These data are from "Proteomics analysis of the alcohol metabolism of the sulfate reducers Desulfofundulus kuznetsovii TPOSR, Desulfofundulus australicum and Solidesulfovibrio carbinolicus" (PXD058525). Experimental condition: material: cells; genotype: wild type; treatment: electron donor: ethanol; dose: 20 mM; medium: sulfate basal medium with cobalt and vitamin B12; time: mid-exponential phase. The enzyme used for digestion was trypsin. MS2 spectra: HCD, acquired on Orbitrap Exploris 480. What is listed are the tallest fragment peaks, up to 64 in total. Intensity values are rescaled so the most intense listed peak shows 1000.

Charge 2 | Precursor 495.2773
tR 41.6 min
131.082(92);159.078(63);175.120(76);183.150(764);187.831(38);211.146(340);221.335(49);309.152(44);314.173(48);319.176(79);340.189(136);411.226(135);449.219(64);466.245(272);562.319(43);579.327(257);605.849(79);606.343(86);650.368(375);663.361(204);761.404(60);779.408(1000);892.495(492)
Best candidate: PLEALFGSR (firm, 99%)
Mods: none
Precursor mass error: +5.9 ppm
Intensity explained: 85%
From protein: Clp protease ClpC (C3Y92_06035, A0A4P6HI48)
Protein positions: 48-56
Observed mass: 988.540 Da
Termini: one end was not made by the enzyme
Residues the ladder does not order: G7-S8
Assignments: 175.12 y1; 319.18 y3; 466.25 y4; 579.33 y5; 650.37 y6; 779.41 y7; 892.50 y8; 211.15 b2; 340.19 b3; 411.23 b4; 449.22 y4-NH3; 761.40 y7-H2O; 183.15 a2; 314.17 internal LEA